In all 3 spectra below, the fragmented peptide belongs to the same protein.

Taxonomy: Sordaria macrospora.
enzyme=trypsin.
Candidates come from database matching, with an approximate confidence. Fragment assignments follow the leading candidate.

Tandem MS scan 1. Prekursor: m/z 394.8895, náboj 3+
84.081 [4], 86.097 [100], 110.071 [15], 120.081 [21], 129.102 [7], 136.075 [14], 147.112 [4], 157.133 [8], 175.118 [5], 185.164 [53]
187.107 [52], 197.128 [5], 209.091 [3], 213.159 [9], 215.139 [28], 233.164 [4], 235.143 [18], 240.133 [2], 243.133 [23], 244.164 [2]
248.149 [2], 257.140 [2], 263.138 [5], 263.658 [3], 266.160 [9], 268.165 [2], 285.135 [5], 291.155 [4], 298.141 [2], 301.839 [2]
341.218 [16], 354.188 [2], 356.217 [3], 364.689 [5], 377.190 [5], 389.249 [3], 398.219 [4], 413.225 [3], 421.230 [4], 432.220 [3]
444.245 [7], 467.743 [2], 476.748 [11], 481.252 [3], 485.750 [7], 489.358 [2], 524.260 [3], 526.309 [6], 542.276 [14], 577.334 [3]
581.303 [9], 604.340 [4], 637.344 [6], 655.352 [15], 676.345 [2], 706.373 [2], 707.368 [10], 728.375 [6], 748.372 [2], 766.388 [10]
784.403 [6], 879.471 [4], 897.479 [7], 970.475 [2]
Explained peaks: {"187.107": "y(2)+ +PA", "444.245": "y(4)+ +KE", "581.303": "y(5)+ +H", "291.155": "y(5)++", "728.375": "y(6)+ +F", "364.689": "y(6)++", "421.230": "y(7)++ +L", "485.750": "y(8)++ +E", "213.159": "b(2)+ +VI", "298.141": "y(3)-H2O+", "476.748": "y(8)-H2O++", "185.164": "a(2)+", "215.139": "int. IE-CO", "243.133": "int. IE", "257.140": "int. FH-CO", "266.160": "int. HK", "285.135": "int. FH", "356.217": "int. IEL", "398.219": "int. LFH", "526.309": "int. LFHK", "84.081": "immonium K-NH3", "86.097": "immonium L/I", "110.071": "immonium H", "120.081": "immonium F"}
Suggested sequence: VIELFHKEPA
Match confidence: 0.99
Next best: none

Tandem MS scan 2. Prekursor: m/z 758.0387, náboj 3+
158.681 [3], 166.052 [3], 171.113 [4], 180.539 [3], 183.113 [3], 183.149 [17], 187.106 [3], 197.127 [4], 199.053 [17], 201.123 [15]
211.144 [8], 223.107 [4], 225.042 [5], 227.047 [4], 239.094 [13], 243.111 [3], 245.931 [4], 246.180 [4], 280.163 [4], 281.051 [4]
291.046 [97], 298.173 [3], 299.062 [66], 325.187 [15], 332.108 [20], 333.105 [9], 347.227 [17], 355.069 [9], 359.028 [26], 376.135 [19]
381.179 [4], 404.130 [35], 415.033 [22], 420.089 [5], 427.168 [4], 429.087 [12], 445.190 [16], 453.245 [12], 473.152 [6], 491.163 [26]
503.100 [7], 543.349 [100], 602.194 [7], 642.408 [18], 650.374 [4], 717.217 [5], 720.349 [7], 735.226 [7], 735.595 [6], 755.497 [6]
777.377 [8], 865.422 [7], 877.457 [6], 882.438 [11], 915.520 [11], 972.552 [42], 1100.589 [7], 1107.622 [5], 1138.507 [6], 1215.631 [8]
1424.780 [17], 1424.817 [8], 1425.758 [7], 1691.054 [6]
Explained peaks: {"246.180": "y(2)+ +VK", "347.227": "y(3)+ +T", "543.349": "y(5)+ +PV", "642.408": "y(6)+ +V", "755.497": "y(7)+ +L", "915.520": "y(8)+ +C[Carbamidomethyl]", "972.552": "y(9)+ +G", "1424.780": "y(13)+", "291.046": "b(2)+ +C[Pyro-carbamidomethyl]M[Oxidation]", "404.130": "b(3)+ +I", "491.163": "b(4)+ +S", "735.226": "b(6)+ +ED", "227.047": "b(2)-CH4SO+", "473.152": "b(4)-H2O+", "602.194": "b(5)-H2O+", "717.217": "b(6)-H2O+", "376.135": "a(3)+", "183.113": "int. IS-H2O", "183.149": "int. IP-CO", "197.127": "int. VP", "201.123": "int. IS", "211.144": "int. IP", "280.163": "int. PVT-H2O", "298.173": "int. PVT", "325.187": "int. PLN", "332.108": "int. SED", "445.190": "int. ISED", "453.245": "int. PLNQ"}
Suggested sequence: C[Pyro-carbamidomethyl]M[Oxidation]ISEDIPLNQGC[Carbamidomethyl]LVPVTVK
Match confidence: 0.90
Next best: none

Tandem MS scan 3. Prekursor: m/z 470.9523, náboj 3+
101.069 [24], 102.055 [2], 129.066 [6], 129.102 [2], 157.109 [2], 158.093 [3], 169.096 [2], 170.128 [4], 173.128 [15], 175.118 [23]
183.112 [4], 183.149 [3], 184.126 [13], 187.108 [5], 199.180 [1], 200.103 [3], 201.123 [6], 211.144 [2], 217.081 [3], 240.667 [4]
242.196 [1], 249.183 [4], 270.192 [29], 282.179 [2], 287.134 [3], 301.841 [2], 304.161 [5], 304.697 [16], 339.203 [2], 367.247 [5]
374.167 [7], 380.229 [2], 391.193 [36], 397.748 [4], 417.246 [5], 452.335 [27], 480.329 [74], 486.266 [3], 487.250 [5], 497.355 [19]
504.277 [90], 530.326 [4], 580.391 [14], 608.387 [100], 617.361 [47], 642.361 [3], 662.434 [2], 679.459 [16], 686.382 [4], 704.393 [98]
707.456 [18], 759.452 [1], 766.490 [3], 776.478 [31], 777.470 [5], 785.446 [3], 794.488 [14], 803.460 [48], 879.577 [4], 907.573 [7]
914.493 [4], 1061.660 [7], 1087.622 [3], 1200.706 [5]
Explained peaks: {"175.118": "y(1)+ +R", "304.161": "y(2)+ +E", "391.193": "y(3)+ +S", "504.277": "y(4)+ +L", "617.361": "y(5)+ +I", "704.393": "y(6)+ +S", "803.460": "y(7)+ +V", "270.192": "b(2)+ +RL", "367.247": "b(3)+ +P", "184.126": "b(3)++", "480.329": "b(4)+ +L", "240.667": "b(4)++", "608.387": "b(5)+ +Q", "304.697": "b(5)++", "707.456": "b(6)+ +V", "794.488": "b(7)+ +S", "397.748": "b(7)++", "907.573": "b(8)+ +I", "157.109": "y(1)-H2O+", "158.093": "y(1)-NH3+", "287.134": "y(2)-NH3+", "374.167": "y(3)-NH3+", "486.266": "y(4)-H2O+", "487.250": "y(4)-NH3+", "686.382": "y(6)-H2O+", "785.446": "y(7)-H2O+", "914.493": "y(8)-NH3+", "776.478": "b(7)-H2O+", "242.196": "a(2)+", "452.335": "a(4)+", "580.391": "a(5)+", "679.459": "a(6)+", "766.490": "a(7)+", "879.577": "a(8)+", "169.096": "int. VS-H2O", "173.128": "int. SI-CO", "183.112": "int. SI-H2O", "183.149": "int. LP-CO", "187.108": "int. VS", "201.123": "int. SI", "211.144": "int. LP", "217.081": "int. SE", "339.203": "int. PLQ", "102.055": "immonium E"}
Suggested sequence: RLPLQVSILSER
Match confidence: 0.99
Next best: none

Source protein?
5-oxoprolinase (SMACR_03136, A0A8S8ZXX1).

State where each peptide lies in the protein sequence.
VIELFHKEPA (939-948), CMISEDIPLNQGCLVPVTVK (1080-1099), RLPLQVSILSER (1236-1247).

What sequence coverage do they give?
3% (42 of 1364 residues).